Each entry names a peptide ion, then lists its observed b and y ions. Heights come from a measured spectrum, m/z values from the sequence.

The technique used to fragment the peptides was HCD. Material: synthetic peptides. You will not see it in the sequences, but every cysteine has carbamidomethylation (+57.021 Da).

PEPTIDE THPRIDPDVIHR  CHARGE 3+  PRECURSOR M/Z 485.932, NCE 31
175.119 9 y1
239.114 33 b2
303.180 1 b5 2+
312.178 3 y2
360.693 7 b6 2+
368.709 3 y6 2+
425.262 4 y3
466.733 2 b8 2+
516.267 1 b9 2+
524.330 9 y4
609.341 100 y10 2+
639.357 2 y5
641.339 1 b11 2+
677.871 1 y11 2+
720.379 3 b6
736.410 26 y6
932.458 2 b8
964.521 1 y8
1031.527 1 b9
1144.611 1 b10

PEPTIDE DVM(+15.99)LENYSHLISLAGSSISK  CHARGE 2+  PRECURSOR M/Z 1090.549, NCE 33
147.113 16 y1
215.103 24 b2
234.145 80 y2
347.229 17 y3
362.138 100 b3
434.261 29 y4
475.222 27 b4
521.293 17 y5
578.314 55 y6
604.265 14 b5
649.352 58 y7
650.367 17 y13 2+
718.308 5 b6
762.436 22 y8
788.920 9 y15 2+
849.468 85 y9
853.441 5 y16 2+
881.371 12 b7
909.983 12 y17 2+
962.552 50 y10
983.501 9 y18 2+
1033.035 9 y19 2+
1075.636 40 y11
1105.462 17 b9
1212.695 27 y12
1218.546 23 b10
1299.727 45 y13
1331.630 21 b11
1418.662 4 b12
1462.790 14 y14
1576.833 15 y15
1705.875 10 y16

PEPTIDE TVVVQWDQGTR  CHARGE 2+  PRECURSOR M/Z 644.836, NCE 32
175.119 8 y1
201.123 100 b2
276.167 2 y2
300.192 51 b3
333.188 8 y3
381.680 1 y6 2+
399.260 6 b4
445.709 4 y7 2+
461.247 33 y4
495.244 2 y8 2+
527.319 1 b5
544.778 1 y9 2+
576.274 23 y5
762.353 60 y6
890.411 69 y7
989.480 63 y8
1088.548 51 y9
1187.617 1 y10

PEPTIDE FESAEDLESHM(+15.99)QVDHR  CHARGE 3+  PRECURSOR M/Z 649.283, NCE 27
175.119 3 y1
277.118 37 b2
312.178 30 y2
364.150 6 b3
401.187 1 y6 2+
427.205 2 y3
435.187 1 b4
469.717 1 y7 2+
513.233 3 y8 2+
526.273 1 y4
564.230 1 b5
577.754 3 y9 2+
634.296 6 y10 2+
654.332 2 y5
691.810 11 y11 2+
756.331 13 y12 2+
791.849 14 y13 2+
792.341 12 b7
801.367 2 y6
817.836 2 b14 2+
835.365 100 y14 2+
899.887 12 y15 2+
938.426 1 y7
1008.416 1 b9
1025.458 3 y8
1145.475 1 b10
1154.501 1 y9

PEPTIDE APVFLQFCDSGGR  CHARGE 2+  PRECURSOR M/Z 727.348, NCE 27
169.097 56 b2
175.119 3 y1
232.140 2 y2
268.166 52 b3
289.162 6 y3
376.194 31 y4
415.234 46 b4
463.693 4 y8 2+
491.221 11 y5
520.235 5 y9 2+
528.318 33 b5
593.769 8 y10 2+
643.303 5 y11 2+
651.252 40 y6
656.377 21 b6
691.830 52 y12 2+
798.320 87 y7
803.445 6 b7
926.378 100 y8
963.476 4 b8
1039.463 77 y9
1078.503 4 b9
1165.535 1 b10
1186.531 84 y10
1285.599 27 y11
1382.652 1 y12